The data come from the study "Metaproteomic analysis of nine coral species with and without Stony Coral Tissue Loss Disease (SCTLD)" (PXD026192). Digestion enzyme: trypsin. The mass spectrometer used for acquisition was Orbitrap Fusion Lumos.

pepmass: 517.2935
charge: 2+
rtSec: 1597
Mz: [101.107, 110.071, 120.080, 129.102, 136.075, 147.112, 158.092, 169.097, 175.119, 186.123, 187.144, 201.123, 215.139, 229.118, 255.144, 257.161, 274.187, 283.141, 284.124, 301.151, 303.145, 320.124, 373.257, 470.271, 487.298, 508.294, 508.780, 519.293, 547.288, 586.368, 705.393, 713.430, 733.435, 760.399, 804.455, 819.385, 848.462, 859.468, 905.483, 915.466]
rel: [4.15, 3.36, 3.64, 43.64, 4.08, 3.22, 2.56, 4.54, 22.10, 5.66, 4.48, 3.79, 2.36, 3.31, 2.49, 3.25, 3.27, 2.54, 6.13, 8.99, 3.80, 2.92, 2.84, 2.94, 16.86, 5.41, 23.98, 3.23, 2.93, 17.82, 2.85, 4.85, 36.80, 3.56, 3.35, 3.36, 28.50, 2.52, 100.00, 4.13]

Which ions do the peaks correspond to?
y8+ = 905.483, y6+ = 733.435, y7+ = 848.462, precursor-NH3++ = 508.780, y1+ = 175.119, y5+ = 586.368, b3+ = 301.151, b3-NH3+ = 284.124, b2+ = 186.123, b2-NH3+ = 169.097, a1+ = 101.107, imm F = 120.080, int(GDF) = 320.124, y1-NH3+ = 158.092, b3-H2O+ = 283.141, b8+ = 859.468

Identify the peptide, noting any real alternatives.
KGDFINAIR (prob. 99%)